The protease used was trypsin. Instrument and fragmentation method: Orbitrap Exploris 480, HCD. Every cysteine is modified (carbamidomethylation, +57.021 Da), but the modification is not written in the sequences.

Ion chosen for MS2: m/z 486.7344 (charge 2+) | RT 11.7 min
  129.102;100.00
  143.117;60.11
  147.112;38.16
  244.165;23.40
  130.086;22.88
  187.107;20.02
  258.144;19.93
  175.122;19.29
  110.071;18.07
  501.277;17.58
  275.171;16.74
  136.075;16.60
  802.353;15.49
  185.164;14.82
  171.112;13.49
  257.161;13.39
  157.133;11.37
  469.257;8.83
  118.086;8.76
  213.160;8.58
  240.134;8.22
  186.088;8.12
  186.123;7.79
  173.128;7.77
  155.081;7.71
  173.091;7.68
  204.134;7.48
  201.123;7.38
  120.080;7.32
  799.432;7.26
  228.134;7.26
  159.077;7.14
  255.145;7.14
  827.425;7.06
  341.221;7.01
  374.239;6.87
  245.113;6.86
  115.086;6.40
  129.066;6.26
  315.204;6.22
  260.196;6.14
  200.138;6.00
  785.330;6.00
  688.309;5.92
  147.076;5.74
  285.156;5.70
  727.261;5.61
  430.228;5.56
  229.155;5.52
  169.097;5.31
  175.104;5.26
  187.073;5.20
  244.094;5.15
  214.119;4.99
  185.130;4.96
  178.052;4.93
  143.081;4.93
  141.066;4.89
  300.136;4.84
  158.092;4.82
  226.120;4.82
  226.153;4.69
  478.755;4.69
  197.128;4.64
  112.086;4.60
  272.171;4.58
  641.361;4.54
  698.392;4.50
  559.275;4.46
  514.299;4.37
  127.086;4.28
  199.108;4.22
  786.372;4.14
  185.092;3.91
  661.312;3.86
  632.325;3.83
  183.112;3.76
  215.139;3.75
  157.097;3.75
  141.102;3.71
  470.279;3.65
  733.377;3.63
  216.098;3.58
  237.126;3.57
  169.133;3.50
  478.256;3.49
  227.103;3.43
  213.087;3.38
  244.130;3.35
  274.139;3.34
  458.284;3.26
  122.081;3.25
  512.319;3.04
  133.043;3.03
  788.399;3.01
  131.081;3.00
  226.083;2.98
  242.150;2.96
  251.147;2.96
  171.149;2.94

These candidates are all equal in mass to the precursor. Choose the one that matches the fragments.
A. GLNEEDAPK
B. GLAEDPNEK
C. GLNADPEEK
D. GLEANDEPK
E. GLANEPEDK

A (GLNEEDAPK). How many b and y ions match? 9 for A, 5 for B, 5 for C, 4 for D and 4 for E.

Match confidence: 99%
What each peak is: {"y1-H2O": 129.102, "a2": 143.117, "y1": 147.112, "y2": 244.165, "y1-NH3": 130.086, "y7": 802.353, "b2": 171.112, "a3": 257.161, "y3": 315.204, "y7-NH3": 785.330, "y6": 688.309, "b3": 285.156, "y4": 430.228, "y2-H2O": 226.153, "y5": 559.275}